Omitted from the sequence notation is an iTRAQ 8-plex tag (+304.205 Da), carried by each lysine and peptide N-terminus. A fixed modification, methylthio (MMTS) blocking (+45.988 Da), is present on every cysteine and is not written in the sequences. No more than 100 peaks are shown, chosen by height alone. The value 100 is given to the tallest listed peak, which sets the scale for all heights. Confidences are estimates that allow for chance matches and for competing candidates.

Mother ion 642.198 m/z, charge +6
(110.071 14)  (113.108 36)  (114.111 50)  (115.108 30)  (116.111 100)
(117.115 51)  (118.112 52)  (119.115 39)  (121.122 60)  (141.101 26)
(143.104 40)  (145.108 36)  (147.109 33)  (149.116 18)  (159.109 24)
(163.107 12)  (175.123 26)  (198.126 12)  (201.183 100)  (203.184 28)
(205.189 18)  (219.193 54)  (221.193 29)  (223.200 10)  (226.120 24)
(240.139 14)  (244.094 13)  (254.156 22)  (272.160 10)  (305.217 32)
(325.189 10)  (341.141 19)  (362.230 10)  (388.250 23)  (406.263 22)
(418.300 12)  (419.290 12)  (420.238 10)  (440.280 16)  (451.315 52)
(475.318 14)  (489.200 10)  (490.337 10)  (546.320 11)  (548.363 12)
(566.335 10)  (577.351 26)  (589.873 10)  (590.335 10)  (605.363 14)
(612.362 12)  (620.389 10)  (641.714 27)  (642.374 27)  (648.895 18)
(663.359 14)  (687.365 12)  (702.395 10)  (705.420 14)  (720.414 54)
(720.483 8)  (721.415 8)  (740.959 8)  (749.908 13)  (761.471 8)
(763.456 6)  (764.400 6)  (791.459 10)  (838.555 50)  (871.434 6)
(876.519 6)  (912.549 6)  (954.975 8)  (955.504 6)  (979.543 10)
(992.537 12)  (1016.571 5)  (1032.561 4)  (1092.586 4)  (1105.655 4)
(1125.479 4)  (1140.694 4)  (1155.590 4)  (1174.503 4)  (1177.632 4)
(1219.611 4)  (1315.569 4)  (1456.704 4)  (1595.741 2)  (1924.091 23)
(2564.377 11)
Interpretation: TKPQDM(ox)ISAGGESVAGITAISGKPGDK (0.90)
Formula: C138[13C]28H283N43[15N]4O53S
Calculated mass: 3847.1436 Da
Explained intensity: 42%
Bond coverage: 12 of 26
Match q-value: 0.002
Protein: Calpastatin (CAST, P20810)
Observed mass: 3847.144 Da
Order not shown by the fragments: P3-M6, I7-A15, G16-I17, G22-K23, P24-G25
Peak annotations: y1 +K 451.32, y2 +D 566.34, y4 +PG 720.41, y6(2+) +GK 605.36, y7(2+) +S 648.90, y8(2+) +I 705.42, y9(2+) +A 740.96, y10(2+) +T 791.46, y12(2+) +GI 876.52, b1 +T 406.26, b2 +K 838.56, b6(2+) 663.36, y4-18 702.40, b13-18(2+) 954.98, b13-17(2+) 955.50, int(ISA) 272.16, int(PQD) 341.14, tag reporter 113.11, tag reporter 114.11, tag reporter 115.11, tag reporter 116.11, tag reporter 117.12, tag reporter 118.11, tag reporter 119.12, tag reporter 121.12, y4 iso1 721.42

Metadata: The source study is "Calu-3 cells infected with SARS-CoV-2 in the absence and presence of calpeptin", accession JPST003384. Sample: Homo sapiens. Recorded for this sample: strain: Calu-3; material: cells. Protease used: trypsin. Data were collected on TripleTOF 5600.